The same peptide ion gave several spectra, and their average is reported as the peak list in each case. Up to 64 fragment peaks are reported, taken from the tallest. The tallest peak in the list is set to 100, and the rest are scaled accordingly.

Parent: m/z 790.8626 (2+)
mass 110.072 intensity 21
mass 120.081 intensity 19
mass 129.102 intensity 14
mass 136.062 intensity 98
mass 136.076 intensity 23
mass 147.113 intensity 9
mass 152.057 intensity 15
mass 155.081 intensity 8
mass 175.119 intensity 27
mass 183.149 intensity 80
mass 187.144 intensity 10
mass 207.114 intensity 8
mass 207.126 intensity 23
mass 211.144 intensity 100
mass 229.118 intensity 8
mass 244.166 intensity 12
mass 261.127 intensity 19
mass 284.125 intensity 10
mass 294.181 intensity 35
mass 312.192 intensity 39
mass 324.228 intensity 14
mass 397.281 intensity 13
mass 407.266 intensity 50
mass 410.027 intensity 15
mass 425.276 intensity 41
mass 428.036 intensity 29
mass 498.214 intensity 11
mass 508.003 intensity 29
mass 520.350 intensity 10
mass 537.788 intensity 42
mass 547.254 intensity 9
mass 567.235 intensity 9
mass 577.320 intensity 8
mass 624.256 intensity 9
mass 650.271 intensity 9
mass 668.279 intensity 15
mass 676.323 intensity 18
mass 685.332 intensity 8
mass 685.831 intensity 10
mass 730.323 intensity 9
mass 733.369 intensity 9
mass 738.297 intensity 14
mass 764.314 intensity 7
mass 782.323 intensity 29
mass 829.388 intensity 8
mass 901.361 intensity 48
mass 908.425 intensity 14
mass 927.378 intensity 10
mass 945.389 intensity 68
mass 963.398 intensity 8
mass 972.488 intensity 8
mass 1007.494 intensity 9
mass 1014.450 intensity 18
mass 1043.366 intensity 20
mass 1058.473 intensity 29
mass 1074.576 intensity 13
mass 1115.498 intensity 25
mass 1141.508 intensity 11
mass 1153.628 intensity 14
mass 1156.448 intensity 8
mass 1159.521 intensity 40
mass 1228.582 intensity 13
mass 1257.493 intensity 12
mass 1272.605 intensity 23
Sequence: LPLTIYNTS(+79.97)C(+57.02)YR
Estimated confidence: 0.85
Other possibilities: LPLTIYNT(+79.97)SC(+57.02)YR [0.10]
Too few site-determining ions to place the modification firmly.
Mods: phosphorylation on S9 and carbamidomethylation on C10; Share of listed intensity explained: 49%
Peak annotations for the leading candidate: immonium Y = 136.076, y1 = 175.119, a2 = 183.149, b2 = 211.144, internal-PLT-H2O = 294.181, internal-PLT = 312.192, b3 = 324.228, a4 = 397.281, b4-H2O = 407.266, b4 = 425.276, y3 = 498.214, b5-H2O = 520.350, y4-H3PO4 = 567.235, y5-H3PO4 = 668.279, y11-H3PO4++ = 685.332, y11-H3PO4++ M+1 = 685.831, y7-H3PO4 = 945.389, y7 = 1043.366, y8-H3PO4 = 1058.473, y8 = 1156.448, y9-H3PO4 = 1159.521, y9 = 1257.493, y10-H3PO4 = 1272.605

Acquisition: The analysed material came from Escherichia coli. The experiment used HCD for fragmentation.